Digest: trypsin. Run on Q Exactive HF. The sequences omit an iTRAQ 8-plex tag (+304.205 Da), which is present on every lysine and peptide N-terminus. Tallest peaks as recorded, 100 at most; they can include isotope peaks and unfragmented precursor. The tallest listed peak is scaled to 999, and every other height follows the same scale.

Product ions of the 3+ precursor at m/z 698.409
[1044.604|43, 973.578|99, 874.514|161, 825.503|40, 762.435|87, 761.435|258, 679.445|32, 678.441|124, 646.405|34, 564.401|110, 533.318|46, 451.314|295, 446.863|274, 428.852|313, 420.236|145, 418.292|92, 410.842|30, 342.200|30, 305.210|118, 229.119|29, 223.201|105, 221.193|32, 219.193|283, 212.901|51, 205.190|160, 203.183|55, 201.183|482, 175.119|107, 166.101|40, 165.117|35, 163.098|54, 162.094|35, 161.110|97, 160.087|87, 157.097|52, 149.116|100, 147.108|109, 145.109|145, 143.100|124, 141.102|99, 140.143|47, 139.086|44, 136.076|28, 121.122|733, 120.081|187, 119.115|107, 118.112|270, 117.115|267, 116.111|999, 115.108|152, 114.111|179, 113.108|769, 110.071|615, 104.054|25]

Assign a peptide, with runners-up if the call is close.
{"DLLDLVASHFNLK": "99%"}

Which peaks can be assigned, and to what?
116.11 tag reporter | 113.11 tag reporter | 121.12 tag reporter | 110.07 imm. H | 451.31 y1 | 118.11 tag reporter | 117.12 tag reporter | 761.44 b4 | 114.11 tag reporter | 874.51 b5 | 115.11 tag reporter | 420.24 b1 | 678.44 y3 | 305.21 intact tag | 564.40 y2 | 119.12 tag reporter | 973.58 b6 | 762.44 b4 M+1 | 533.32 b2 | 1044.60 b7 | 825.50 y4 | 646.41 b3 | 679.45 y3 M+1 | 342.20 internal LLD

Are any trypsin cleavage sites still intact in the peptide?
No missed sites.

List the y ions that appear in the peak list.
y1, y2, y3 and y4.

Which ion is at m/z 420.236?
It is b1 at m/z 420.236: the first residue (D), charge 1+.

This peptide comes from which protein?
FERM domain containing 4A (A0A3Q1GNT6), residues 85 to 97; number of other genes with the same peptide: 7.